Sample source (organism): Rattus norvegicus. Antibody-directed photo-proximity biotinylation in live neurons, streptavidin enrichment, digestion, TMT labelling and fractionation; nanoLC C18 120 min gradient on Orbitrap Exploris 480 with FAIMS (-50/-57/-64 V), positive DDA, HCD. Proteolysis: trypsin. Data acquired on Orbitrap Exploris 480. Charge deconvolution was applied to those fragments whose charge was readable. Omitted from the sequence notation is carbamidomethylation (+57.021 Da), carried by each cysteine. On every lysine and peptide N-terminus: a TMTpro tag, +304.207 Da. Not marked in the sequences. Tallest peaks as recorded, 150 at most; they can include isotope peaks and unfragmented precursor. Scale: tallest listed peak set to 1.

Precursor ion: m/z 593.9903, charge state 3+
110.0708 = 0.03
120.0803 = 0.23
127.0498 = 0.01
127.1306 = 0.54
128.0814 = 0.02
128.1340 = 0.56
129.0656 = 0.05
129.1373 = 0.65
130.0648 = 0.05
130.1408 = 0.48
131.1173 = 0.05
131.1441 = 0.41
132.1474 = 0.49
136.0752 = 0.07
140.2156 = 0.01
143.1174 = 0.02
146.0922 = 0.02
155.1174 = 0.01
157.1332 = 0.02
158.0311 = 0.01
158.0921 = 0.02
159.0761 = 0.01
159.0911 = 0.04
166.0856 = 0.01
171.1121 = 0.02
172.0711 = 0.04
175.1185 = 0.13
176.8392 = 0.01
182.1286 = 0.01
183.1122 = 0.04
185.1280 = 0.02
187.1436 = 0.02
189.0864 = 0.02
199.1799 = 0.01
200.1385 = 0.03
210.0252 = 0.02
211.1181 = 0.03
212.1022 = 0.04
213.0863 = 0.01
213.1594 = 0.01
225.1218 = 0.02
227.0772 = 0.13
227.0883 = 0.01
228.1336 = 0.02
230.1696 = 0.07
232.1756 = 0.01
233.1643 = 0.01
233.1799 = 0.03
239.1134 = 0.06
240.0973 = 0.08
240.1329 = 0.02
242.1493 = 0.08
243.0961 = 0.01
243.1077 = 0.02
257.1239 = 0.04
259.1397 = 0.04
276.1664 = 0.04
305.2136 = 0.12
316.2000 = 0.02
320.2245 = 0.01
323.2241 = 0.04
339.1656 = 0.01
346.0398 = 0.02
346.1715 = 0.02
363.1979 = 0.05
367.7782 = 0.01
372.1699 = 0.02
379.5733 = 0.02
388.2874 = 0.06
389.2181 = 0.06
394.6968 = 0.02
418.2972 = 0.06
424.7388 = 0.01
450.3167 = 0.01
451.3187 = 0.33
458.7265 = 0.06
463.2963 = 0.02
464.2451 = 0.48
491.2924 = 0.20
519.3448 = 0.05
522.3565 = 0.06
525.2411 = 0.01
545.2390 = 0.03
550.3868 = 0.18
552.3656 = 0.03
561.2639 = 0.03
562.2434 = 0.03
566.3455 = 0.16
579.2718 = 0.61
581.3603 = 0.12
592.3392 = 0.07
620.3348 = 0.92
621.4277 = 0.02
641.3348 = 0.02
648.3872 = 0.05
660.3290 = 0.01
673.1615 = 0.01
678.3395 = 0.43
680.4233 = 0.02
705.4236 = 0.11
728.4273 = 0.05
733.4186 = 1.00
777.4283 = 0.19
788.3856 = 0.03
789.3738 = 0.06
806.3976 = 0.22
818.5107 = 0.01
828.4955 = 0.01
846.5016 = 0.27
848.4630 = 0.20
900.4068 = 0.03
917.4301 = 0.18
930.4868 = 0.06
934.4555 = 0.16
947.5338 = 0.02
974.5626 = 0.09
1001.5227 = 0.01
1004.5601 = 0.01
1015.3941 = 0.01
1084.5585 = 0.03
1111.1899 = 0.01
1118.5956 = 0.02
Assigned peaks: 175.1185 y1 +R, 276.1664 y2 +T, 363.1979 y3 +S, 464.2451 y4 +T, 579.2718 y5 +D, 678.3395 y6 +V, 806.3976 y7 +Q, 934.4555 y8 +Q, 491.2924 b1 +W, 620.3348 b2 +E, 733.4186 b3 +L, 846.5016 b4 +L, 974.5626 b5 +Q, 158.0921 y1-NH3, 259.1397 y2-NH3, 346.1715 y3-NH3, 561.2639 y5-H2O, 562.2434 y5-NH3, 660.3290 y6-H2O, 788.3856 y7-H2O, 789.3738 y7-NH3, 394.6968 y7-H2O 2+, 917.4301 y8-NH3, 458.7265 y8-H2O 2+, 828.4955 b4-H2O, 463.2963 a1, 592.3392 a2, 705.4236 a3, 818.5107 a4, 189.0864 internal-TS, 200.1385 internal-QV-CO, 228.1336 internal-QV, 242.1493 internal-LQ, 257.1239 internal-QQ, 159.0911 immonium W, 305.2136 intact tag, 127.1306 reporter ion, 128.1340 reporter ion, 129.1373 reporter ion, 130.1408 reporter ion, 131.1441 reporter ion, 132.1474 reporter ion
Best match: WELLQQVDTSTR
ID confidence: 0.99
PTMs: only the fixed ones
Calculated mass: 1778.9488 Da
Precursor error: +0.2 ppm
Intensity explained: 71%
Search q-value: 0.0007
Order not shown by the fragments: none